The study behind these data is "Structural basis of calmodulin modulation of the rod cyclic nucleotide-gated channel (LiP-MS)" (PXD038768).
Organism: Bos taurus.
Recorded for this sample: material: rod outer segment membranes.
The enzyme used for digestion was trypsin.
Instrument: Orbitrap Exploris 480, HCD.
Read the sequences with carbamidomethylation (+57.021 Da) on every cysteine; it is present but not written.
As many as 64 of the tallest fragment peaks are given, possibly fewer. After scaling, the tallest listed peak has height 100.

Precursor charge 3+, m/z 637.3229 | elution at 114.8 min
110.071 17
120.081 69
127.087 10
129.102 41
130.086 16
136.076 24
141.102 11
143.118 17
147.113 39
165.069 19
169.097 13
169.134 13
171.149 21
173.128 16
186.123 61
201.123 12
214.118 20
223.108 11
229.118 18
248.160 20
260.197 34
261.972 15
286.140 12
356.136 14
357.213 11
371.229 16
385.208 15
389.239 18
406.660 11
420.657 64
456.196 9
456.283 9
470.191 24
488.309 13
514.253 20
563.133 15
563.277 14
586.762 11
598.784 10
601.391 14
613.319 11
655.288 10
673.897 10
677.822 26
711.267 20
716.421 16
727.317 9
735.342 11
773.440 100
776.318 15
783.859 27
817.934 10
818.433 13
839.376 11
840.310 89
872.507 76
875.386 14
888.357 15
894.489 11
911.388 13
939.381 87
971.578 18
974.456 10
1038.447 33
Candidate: M[Oxidation]QVNAEEVVVGDLVEIK with a sodium ion in place of a proton (+21.982 Da); the site is not settled, probability 90%
Protein: Sodium/potassium-transporting ATPase subunit alpha (ATP1A3, F1MR06); Location: 182-198; Species: Bos taurus
Fragment matches:
147.113 y1
260.197 y2
389.239 y3
488.309 y4
601.391 y5
716.421 y6
773.440 y7
872.507 y8
971.578 y9
817.934 y15^2
711.267 b6
840.310 b7
939.381 b8
1038.447 b9
129.102 y1-H2O
130.086 y1-NH3
371.229 y3-H2O
776.318 b7-CH4SO
875.386 b8-CH4SO
974.456 b9-CH4SO
911.388 a8
186.123 internal VN-CO
201.123 internal EV-CO
214.118 internal VN
229.118 internal EV
286.140 internal GDL
385.208 internal VGDL
818.433 y15^2 isotope